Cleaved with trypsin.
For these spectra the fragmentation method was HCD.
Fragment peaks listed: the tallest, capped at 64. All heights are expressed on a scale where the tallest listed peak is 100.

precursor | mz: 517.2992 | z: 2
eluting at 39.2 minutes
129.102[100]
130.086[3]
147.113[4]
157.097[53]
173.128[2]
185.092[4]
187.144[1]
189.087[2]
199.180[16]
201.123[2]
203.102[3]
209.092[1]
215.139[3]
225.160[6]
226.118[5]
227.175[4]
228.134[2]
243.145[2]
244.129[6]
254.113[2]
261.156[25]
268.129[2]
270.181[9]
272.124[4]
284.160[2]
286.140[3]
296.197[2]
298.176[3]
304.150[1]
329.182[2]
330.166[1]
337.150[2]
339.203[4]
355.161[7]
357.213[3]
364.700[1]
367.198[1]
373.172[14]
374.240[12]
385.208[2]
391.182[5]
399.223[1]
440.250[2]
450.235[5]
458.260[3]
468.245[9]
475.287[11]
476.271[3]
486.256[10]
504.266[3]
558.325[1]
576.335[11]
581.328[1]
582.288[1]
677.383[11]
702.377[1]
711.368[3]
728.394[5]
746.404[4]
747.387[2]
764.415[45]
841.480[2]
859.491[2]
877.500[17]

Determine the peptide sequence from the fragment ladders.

A precursor at m/z 517.2992 with charge 2+ means a neutral mass of 1032.584 Da.

From a start of water plus a proton (19.018), the y ions read from the C-terminal end:
y1 147.113: +128.095 = K
y2 261.156: +114.043 = N
y3 374.240: +113.084 = L/I
y4 475.287: +101.047 = T
y5 576.335: +101.048 = T
y6 677.383: +101.048 = T
y7 764.415: +87.032 = S
y8 877.500: +113.085 = L/I
MH+ - last y ion: 156.09 = tentatively R, or G + V, order unknown

b ladder, read from the N-terminal end, beginning with a proton (1.007):
b(n) 157.097: +156.090 = tentatively R, or G + V, order unknown
b(n) 270.181: +113.084 = L/I
b(n) 357.213: +87.032 = S
b(n) 458.260: +101.047 = T

Partial sequence: [156.090 Da]LSTTTLNK. Leu and Ile weigh the same, so both are written L.

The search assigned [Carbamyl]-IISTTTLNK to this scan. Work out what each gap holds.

156.090 Da is [Carbamyl]-I, whose residues add up to 156.090.
The peptide's calculated mass is 1032.582 Da.

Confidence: 99%
Annotated peaks:
y1	147.113
y2	261.156
y3	374.240
y4	475.287
y5	576.335
y6	677.383
y7	764.415
y8	877.500
b1	157.097
b2	270.181
b3	357.213
b4	458.260
y1-NH3	130.086
y2-H2O	243.145
y2-NH3	244.129
y5-H2O	558.325
y7-H2O	746.404
y7-NH3	747.387
y8-H2O	859.491
b3-H2O	339.203
b4-H2O	440.250
a1	129.102
int(IS-CO)	173.128
int(TT-H2O)	185.092
int(TL-CO)	187.144
int(ST)	189.087
int(IS)	201.123
int(TT)	203.102
int(TL)	215.139
int(LN)	228.134
int(TTT-H2O)	286.140
int(TTT)	304.150
int(TLN)	329.182
int(STTT)	391.182